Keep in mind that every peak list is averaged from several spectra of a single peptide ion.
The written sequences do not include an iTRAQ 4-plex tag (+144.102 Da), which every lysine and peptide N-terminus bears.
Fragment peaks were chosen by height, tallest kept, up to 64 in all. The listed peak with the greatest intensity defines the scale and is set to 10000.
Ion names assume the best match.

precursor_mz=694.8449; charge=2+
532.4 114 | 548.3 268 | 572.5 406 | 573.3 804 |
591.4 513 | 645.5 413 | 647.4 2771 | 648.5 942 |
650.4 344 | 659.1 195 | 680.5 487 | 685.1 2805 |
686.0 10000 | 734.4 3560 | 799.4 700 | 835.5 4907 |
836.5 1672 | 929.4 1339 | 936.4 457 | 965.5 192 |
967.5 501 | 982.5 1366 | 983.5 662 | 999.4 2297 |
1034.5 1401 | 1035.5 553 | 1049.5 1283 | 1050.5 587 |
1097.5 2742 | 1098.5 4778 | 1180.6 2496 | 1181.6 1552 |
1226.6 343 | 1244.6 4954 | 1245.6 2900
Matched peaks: 647.4 -> y5, 734.4 -> y6 +S, 835.5 -> y7 +T, 1097.5 -> y9 +MM, 799.4 -> b6, 999.4 -> b8 +EA, 1098.5 -> b9 +V, 572.5 -> y4-H2O, 573.3 -> y4-NH3, 686.0 -> p-H2O^2, 648.5 -> y5 isotope, 836.5 -> y7 isotope
Sequence: M(+15.99)MMTSGEAVK
Confidence in the match: 0.60
Could also be: MMM(+15.99)TSGEAVK (prob. 0.35)

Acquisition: Species: Arabidopsis thaliana. Fragmentation: CID. MS2 resolution: low (0.5 m/z tolerance).